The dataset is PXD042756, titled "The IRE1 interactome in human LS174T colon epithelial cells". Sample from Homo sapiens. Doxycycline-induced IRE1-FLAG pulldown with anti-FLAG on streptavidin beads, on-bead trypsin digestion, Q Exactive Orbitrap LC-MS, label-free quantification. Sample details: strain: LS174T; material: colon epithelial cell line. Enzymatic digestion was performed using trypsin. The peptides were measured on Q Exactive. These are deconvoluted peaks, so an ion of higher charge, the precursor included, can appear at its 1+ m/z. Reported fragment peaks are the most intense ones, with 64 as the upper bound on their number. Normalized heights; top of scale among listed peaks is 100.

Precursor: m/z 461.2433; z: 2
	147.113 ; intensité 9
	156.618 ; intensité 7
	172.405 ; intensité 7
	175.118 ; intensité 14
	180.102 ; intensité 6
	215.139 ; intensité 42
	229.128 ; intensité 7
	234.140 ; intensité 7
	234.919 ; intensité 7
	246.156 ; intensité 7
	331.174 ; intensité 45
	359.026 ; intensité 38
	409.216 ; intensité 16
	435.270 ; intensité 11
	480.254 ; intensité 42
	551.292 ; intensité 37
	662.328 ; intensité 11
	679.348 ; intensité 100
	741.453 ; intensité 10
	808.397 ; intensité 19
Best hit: LEQAAYAR
Confidence: high, 99%
Competing matches: none in contention
PTMs: none
Formula: C40H64N12O13
Bond coverage: 7 of 7
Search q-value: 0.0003
Protein: Unconventional myosin-Ic (MYO1C, O00159)
Protein positions: 371-378
Observed mass: 920.472 Da
Cleavage: one end was not made by the enzyme
Order not fixed by the main ion series: none
Interpreted peaks: 175.118 y1 +R, 246.156 y2 +A, 409.216 y3 +Y, 480.254 y4 +A, 551.292 y5 +A, 679.348 y6 +Q, 808.397 y7 +E, 229.128 y2-NH3, 662.328 y6-NH3, 215.139 a2